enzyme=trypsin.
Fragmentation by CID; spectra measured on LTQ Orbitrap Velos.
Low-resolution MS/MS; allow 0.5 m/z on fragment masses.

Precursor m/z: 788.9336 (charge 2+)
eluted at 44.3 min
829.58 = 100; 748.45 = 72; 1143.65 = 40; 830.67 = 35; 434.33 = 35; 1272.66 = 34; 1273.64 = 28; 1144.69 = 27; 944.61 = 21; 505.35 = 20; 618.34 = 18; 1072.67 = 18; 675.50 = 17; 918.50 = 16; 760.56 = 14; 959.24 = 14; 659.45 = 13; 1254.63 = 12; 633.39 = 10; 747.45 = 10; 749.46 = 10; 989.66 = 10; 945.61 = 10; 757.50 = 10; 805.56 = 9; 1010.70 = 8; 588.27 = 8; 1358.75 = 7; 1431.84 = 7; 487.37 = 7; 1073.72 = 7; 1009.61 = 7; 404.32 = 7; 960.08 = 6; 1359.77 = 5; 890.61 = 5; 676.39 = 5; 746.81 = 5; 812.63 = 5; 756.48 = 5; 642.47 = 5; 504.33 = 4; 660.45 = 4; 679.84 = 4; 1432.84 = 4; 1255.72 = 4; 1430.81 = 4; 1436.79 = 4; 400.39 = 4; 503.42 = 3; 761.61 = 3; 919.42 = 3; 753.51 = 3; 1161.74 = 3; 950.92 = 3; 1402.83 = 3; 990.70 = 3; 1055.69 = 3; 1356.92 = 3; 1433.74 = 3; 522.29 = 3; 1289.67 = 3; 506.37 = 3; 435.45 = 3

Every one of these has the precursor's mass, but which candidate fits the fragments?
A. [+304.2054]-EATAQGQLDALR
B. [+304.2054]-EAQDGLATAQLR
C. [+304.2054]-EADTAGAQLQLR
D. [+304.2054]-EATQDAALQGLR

Candidate B: [+304.2054]-EAQDGLATAQLR.

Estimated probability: 99%
Fragment matches: {"434.33": "b1", "435.45": "b1+i", "505.35": "b2", "506.37": "b2+i", "588.27": "y5", "633.39": "b3", "642.47": "y6-17", "659.45": "y6", "660.45": "y6+i", "748.45": "b4", "749.46": "b4+i", "805.56": "b5", "829.58": "y8", "830.67": "y8+i", "890.61": "a6", "918.50": "b6", "919.42": "b6+i", "944.61": "y9", "945.61": "y9+i", "989.66": "b7", "990.70": "b7+i", "1055.69": "y10-17", "1072.67": "y10", "1143.65": "y11", "1161.74": "b9", "1272.66": "b10-17", "1273.64": "b10-17+i", "1289.67": "b10", "1402.83": "b11"}